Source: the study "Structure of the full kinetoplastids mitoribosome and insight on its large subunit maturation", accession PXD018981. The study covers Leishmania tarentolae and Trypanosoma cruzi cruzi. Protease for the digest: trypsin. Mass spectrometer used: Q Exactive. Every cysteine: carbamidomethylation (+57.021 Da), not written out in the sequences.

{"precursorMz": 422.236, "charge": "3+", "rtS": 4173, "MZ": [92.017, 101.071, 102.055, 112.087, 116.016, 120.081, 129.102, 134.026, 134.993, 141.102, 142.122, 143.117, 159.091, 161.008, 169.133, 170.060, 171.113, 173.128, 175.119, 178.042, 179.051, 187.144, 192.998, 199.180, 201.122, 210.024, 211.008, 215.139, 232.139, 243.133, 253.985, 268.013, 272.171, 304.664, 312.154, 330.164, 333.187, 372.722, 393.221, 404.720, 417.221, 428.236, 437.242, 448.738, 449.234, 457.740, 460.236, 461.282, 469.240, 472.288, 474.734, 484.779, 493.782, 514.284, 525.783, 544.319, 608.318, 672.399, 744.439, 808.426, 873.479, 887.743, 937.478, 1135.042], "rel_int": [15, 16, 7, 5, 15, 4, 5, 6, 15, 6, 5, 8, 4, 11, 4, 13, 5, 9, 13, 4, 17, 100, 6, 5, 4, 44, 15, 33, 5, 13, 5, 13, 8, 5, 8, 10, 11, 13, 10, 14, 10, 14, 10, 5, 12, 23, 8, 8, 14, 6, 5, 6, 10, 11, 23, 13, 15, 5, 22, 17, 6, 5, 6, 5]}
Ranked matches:
* TIIESIM(+15.99)KTGR (99%)
Modified residues: oxidation on M7 | Explained intensity: 49% | Backbone bonds with an ion: 8 of 10 | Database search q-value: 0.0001 | Protein: Pyruvate dehydrogenase E1 component subunit beta (C3747_20g79, A0A2V2XA32) | Protein positions: 267-277 | Taxon: Trypanosoma cruzi | Measured neutral mass: 1263.686 Da
Fragment matches: 102.06 = imm. E, 112.09 = imm. R-NH3, 175.12 = y1, 187.14 = a2, 215.14 = b2, 232.14 = y2, 304.66 = y5++, 312.15 = internal IES-H2O, 330.16 = internal IES, 333.19 = y3, 372.72 = y7-CH4SO++, 404.72 = y7++, 437.24 = y8-CH4SO++, 460.24 = y8-H2O++, 461.28 = y4, 469.24 = y8++, 493.78 = y9-CH4SO++, 525.78 = y9++, 544.32 = y5-CH4SO, 608.32 = y5, 744.44 = y7-CH4SO, 808.43 = y7, 873.48 = y8-CH4SO, 937.48 = y8